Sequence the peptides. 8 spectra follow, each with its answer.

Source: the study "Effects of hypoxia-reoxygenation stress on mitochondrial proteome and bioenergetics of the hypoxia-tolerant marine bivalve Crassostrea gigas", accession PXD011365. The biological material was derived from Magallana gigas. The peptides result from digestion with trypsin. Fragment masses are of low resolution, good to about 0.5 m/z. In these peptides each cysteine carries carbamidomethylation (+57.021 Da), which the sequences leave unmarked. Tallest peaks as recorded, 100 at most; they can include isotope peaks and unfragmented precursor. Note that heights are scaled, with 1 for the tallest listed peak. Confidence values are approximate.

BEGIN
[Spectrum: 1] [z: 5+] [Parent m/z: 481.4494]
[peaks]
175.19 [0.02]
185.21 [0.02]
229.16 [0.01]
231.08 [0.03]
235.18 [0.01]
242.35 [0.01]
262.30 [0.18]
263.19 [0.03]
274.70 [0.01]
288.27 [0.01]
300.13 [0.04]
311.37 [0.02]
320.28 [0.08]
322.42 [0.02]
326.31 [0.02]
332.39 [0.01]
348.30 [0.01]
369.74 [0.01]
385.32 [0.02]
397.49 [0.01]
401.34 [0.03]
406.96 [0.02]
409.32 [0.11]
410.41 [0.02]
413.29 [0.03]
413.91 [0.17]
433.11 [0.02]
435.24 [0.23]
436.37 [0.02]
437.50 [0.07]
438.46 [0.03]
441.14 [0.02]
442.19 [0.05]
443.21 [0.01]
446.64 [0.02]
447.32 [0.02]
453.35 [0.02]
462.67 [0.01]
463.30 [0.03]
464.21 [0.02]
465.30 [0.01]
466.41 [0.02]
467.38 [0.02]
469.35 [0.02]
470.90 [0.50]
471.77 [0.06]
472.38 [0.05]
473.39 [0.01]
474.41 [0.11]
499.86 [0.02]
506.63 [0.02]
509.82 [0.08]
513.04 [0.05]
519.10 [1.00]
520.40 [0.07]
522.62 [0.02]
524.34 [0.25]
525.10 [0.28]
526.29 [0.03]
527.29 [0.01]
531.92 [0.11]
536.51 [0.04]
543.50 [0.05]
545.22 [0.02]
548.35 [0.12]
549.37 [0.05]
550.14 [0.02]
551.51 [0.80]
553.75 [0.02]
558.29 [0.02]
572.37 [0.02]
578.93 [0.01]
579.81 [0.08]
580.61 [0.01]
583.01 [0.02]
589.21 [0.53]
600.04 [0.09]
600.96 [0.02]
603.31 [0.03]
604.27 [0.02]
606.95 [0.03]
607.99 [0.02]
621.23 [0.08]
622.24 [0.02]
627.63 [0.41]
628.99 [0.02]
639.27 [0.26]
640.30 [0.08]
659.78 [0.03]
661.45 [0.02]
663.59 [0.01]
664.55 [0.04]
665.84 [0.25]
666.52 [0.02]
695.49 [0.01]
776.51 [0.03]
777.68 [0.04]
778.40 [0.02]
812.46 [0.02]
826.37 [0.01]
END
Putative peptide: TKPDHTYEIIKDLPIDDFSR, probability 99%
Modifications: none
Annotated peaks:
mz,ion
262.30,y2
409.32,y3
524.34,y4
639.27,y5
320.28,y5(2+)
442.19,b4
600.04,b10(2+)
519.10,b13(3+)
551.51,b14(3+)
589.21,b15(3+)
627.63,b16(3+)
665.84,b17(3+)
410.41,y3 isotope
443.21,b4 isotope
640.30,y5 isotope

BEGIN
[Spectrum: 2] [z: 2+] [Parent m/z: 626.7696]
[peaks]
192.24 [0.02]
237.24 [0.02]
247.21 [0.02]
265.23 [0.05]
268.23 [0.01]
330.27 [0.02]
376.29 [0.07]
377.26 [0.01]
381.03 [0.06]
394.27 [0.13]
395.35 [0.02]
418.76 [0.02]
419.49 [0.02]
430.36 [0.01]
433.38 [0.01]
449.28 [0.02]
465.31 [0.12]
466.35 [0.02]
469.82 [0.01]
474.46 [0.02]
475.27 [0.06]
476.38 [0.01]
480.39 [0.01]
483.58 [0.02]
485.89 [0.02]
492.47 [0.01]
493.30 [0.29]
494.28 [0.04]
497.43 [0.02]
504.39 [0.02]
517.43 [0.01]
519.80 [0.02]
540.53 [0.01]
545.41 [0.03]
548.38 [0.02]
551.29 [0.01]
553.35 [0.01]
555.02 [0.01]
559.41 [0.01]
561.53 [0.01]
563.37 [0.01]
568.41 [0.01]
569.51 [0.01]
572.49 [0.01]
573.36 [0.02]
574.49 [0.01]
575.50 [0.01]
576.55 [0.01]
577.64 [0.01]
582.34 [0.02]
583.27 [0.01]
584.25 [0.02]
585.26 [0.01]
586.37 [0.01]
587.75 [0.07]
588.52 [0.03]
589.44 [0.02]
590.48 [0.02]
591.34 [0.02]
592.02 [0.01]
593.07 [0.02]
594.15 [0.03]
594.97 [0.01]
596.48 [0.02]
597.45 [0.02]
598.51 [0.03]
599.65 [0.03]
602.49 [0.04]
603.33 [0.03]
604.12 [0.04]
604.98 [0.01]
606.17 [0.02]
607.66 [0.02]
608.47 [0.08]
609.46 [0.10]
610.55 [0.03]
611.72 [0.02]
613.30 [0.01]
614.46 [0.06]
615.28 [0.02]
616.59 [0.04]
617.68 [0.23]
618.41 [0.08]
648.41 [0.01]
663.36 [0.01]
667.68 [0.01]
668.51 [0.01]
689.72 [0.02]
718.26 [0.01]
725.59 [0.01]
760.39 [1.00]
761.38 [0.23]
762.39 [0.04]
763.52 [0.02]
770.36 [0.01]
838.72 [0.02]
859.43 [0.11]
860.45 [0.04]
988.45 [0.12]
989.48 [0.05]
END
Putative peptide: YTEVPDDEER, probability 99%
Modifications: none
Annotated peaks:
mz,ion
760.39,y6
859.43,y7
988.45,y8
545.41,y9(2+)
265.23,b2
394.27,b3
493.30,b4
590.48,b5
247.21,b2-H2O
376.29,b3-H2O
475.27,b4-H2O
237.24,a2
465.31,a4
617.68,prec-H2O(2+)
377.26,b3-H2O isotope
395.35,b3 isotope
476.38,b4-H2O isotope
494.28,b4 isotope
761.38,y6 isotope
860.45,y7 isotope
989.48,y8 isotope

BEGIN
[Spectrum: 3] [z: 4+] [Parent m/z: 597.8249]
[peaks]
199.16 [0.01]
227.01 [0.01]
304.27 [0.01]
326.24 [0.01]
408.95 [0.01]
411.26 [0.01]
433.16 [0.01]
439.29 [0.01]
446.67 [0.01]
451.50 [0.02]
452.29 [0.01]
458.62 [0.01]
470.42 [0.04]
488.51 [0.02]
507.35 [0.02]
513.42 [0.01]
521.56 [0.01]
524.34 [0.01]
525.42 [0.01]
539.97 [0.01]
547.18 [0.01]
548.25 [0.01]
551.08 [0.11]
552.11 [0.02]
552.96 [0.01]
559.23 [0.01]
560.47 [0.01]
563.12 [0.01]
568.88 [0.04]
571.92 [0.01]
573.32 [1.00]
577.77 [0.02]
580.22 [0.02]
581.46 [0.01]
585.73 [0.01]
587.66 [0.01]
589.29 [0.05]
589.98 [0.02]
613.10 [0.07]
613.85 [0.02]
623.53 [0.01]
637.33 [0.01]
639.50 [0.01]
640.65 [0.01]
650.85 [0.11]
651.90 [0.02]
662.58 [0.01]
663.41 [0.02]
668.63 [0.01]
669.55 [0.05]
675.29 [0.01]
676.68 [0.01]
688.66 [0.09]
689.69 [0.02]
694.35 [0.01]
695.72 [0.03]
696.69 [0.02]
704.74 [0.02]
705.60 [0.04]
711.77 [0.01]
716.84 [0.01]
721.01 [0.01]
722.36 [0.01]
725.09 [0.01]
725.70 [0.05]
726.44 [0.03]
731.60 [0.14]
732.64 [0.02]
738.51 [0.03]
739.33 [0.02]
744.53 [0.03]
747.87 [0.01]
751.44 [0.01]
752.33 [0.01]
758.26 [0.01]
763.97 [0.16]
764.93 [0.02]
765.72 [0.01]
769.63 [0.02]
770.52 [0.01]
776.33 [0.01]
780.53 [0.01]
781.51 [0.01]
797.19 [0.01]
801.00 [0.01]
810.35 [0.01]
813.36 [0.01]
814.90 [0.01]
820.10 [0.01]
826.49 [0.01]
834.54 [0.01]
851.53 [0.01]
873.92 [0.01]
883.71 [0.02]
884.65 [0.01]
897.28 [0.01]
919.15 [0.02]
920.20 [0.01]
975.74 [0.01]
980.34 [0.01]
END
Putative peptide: VPEIIADIEAHGIEILKNEER, probability 99%
Modifications: none
Annotated peaks:
mz,ion
669.55,y11(2+)
470.42,y12(3+)
551.08,y14(3+)
919.15,y16(2+)
613.10,y16(3+)
650.85,y17(3+)
688.66,y18(3+)
731.60,y19(3+)
763.97,y20(3+)
738.51,b7
744.53,b14(2+)

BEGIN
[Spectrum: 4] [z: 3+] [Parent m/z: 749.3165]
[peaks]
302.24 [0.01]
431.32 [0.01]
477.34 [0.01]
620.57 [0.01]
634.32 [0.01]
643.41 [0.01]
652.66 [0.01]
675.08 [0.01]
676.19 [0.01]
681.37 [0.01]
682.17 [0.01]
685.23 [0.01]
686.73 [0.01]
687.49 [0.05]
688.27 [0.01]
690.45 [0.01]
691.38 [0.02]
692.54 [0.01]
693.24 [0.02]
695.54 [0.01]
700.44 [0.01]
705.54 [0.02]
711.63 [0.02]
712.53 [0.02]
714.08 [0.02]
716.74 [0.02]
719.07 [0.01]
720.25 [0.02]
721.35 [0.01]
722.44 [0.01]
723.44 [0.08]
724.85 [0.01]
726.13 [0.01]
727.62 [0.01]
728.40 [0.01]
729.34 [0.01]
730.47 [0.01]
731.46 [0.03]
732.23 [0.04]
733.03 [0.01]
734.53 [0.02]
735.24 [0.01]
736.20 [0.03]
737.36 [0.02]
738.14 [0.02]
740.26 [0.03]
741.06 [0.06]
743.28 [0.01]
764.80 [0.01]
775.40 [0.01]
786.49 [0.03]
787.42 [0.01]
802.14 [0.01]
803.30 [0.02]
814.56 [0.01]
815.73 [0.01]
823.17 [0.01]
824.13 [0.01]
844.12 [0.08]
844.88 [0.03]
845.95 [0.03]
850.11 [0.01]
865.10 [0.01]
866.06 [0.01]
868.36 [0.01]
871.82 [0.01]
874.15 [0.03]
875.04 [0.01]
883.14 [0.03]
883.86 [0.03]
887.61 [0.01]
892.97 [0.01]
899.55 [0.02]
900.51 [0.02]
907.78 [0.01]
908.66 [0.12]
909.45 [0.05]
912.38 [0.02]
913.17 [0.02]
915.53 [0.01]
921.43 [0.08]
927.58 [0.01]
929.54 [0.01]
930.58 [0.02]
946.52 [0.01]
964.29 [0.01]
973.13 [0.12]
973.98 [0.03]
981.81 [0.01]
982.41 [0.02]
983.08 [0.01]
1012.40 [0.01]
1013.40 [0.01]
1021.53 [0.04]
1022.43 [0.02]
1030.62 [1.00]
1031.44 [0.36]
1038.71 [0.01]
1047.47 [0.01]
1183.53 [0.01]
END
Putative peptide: SVDEEDSDYDLLNDDDKMK, probability 90%
Modifications: none
Annotated peaks:
mz,ion
786.49,y13(2+)
844.12,y14(2+)
908.66,y15(2+)
973.13,y16(2+)
1030.62,y17(2+)
687.49,y17(3+)
1021.53,y17-H2O(2+)

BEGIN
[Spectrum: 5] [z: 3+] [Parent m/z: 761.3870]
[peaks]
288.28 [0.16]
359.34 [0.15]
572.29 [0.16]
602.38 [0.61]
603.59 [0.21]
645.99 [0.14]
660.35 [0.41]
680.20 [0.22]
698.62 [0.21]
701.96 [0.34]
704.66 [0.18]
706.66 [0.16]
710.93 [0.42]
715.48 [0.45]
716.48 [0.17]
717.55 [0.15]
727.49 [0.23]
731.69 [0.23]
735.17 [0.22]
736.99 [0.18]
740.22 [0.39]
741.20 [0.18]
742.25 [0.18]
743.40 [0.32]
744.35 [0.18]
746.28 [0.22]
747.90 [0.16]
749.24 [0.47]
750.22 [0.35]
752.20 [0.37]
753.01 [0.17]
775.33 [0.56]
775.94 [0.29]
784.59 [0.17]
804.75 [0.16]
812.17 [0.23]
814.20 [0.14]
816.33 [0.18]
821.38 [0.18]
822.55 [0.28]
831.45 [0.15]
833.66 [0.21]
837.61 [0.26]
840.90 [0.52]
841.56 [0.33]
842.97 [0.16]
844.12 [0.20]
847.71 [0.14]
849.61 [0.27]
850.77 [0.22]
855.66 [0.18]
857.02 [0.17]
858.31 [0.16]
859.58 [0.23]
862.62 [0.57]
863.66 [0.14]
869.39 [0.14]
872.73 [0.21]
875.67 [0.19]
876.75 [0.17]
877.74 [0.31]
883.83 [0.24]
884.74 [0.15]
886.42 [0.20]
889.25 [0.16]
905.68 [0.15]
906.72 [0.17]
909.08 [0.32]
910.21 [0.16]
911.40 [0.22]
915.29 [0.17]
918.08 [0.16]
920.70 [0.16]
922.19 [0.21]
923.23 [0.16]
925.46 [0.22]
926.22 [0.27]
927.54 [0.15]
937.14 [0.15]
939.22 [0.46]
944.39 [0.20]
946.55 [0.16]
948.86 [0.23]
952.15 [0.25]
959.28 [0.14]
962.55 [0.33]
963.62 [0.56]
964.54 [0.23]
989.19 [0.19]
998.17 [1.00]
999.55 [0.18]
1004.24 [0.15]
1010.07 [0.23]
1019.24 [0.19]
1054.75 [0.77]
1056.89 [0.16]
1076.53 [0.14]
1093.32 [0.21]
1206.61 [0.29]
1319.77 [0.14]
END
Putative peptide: VQNMVNYEDIITFLNEAIR, probability 99%
Modifications: none
Annotated peaks:
mz,ion
288.28,y2
359.34,y3
602.38,y5
715.48,y6
862.62,y7
963.62,y8
905.68,y15(2+)
572.29,b5
1206.61,b10
1319.77,b11
660.35,b11(2+)
710.93,b12(2+)
784.59,b13(2+)
840.90,b14(2+)
962.55,b16(2+)
998.17,b17(2+)
1054.75,b18(2+)
946.55,y8-NH3
831.45,b7-H2O
701.96,b12-H2O(2+)
716.48,y6 isotope
863.66,y7 isotope
964.54,y8 isotope

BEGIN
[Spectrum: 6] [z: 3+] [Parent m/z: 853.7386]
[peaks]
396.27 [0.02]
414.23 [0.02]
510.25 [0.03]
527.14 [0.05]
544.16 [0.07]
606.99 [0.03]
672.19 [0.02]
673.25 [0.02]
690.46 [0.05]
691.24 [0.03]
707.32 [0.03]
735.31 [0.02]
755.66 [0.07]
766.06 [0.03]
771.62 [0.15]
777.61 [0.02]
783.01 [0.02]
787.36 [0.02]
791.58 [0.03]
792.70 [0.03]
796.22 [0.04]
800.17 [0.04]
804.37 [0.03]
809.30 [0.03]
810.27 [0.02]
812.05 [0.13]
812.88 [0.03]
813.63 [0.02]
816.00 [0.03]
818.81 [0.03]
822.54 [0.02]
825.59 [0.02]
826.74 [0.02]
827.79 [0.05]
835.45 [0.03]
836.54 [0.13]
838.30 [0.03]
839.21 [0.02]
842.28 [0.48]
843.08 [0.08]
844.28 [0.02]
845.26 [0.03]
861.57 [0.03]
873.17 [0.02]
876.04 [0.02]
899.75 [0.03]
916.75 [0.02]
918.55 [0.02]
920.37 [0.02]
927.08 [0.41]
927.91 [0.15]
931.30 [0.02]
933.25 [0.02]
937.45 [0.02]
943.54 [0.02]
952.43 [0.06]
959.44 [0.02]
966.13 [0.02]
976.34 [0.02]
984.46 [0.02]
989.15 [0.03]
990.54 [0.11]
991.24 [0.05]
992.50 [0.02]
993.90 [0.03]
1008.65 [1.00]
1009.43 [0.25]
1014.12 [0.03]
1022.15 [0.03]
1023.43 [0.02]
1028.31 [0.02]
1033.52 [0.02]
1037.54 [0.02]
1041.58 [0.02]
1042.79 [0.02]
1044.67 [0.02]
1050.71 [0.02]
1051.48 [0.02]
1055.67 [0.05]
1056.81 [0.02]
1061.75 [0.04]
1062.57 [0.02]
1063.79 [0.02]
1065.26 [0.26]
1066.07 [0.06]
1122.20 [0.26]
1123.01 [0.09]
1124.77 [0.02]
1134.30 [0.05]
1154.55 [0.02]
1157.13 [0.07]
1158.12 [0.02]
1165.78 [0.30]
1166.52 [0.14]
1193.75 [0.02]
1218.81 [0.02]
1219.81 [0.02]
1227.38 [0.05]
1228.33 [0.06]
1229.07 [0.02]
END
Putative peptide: DNSNLYMVLEFVTGGEMFSHLR, probability 99%
Modifications: none
Annotated peaks:
mz,ion
927.08,y16(2+)
1008.65,y17(2+)
1065.26,y18(2+)
1122.20,y19(2+)
1165.78,y20(2+)
544.16,b5
707.32,b6
838.30,b7
771.62,y20-H2O(3+)
812.05,y14(2+) or b15-H2O(2+)

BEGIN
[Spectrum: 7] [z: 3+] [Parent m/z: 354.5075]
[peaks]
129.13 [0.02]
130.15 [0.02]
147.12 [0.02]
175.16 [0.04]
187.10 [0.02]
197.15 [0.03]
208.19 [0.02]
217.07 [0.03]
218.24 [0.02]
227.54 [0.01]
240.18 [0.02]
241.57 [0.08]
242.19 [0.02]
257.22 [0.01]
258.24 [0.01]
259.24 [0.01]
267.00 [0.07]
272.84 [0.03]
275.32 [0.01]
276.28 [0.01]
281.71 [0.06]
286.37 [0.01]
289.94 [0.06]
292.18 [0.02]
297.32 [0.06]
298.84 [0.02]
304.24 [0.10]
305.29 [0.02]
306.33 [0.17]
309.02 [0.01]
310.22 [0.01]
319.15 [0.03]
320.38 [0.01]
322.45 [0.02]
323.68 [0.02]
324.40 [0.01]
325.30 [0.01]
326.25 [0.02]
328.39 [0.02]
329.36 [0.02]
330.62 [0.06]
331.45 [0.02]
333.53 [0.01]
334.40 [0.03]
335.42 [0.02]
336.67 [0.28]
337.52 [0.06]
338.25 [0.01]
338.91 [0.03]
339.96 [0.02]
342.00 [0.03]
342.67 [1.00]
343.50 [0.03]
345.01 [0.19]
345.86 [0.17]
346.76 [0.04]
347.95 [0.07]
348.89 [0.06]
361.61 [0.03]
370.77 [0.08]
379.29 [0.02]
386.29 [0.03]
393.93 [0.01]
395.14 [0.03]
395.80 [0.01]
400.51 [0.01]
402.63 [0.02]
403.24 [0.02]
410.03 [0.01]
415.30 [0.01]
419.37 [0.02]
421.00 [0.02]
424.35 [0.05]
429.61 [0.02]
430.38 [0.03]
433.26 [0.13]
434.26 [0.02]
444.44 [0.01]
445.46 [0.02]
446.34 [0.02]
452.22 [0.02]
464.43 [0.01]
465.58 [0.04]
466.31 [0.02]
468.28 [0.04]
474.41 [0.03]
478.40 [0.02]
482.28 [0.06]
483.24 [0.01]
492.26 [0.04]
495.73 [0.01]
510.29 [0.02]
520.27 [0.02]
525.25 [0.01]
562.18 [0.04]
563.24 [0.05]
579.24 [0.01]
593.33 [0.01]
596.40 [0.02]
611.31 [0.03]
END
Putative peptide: EKLEEEER, probability 98%
Modifications: none
Annotated peaks:
mz,ion
175.16,y1
304.24,y2
433.26,y3
241.57,b4-H2O(2+)
306.33,b5-H2O(2+)
434.26,y3 isotope

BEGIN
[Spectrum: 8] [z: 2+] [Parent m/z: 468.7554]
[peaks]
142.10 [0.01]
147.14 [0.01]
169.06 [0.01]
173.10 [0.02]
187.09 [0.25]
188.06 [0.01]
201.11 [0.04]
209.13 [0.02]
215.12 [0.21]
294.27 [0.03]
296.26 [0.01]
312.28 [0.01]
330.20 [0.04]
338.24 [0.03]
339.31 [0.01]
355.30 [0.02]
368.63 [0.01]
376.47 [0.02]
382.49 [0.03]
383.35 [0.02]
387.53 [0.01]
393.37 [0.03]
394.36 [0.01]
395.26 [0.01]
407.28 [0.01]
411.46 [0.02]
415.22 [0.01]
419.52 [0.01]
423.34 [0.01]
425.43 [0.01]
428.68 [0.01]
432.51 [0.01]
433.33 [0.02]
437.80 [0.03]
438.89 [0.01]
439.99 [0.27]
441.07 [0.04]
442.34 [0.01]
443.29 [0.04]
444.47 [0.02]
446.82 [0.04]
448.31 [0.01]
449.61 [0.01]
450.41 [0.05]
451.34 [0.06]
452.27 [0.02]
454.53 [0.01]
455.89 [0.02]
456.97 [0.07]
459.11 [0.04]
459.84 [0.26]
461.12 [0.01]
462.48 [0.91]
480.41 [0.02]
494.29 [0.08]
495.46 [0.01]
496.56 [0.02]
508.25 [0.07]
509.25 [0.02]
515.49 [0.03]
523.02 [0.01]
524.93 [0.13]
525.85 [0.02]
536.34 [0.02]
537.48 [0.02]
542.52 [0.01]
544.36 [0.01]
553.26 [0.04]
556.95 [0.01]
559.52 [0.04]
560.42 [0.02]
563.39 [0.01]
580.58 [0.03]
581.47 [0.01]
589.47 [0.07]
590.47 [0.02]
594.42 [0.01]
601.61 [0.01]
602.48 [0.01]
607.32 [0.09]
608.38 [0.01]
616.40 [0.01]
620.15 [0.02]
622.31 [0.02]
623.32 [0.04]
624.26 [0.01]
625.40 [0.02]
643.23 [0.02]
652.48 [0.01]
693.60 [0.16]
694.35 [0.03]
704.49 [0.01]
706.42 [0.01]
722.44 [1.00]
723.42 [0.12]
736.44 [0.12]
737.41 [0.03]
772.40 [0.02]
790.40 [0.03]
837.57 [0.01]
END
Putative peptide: DVDLTVFK, probability 99%
Modifications: none
Annotated peaks:
mz,ion
294.27,y2
393.37,y3
494.29,y4
607.32,y5
722.44,y6
215.12,b2
330.20,b3
443.29,b4
790.40,b7
589.47,y5-H2O
625.40,b6-H2O
187.09,a2
459.84,prec-H2O(2+)
394.36,y3 isotope
444.47,b4 isotope
495.46,y4 isotope
590.47,y5-H2O isotope
608.38,y5 isotope
723.42,y6 isotope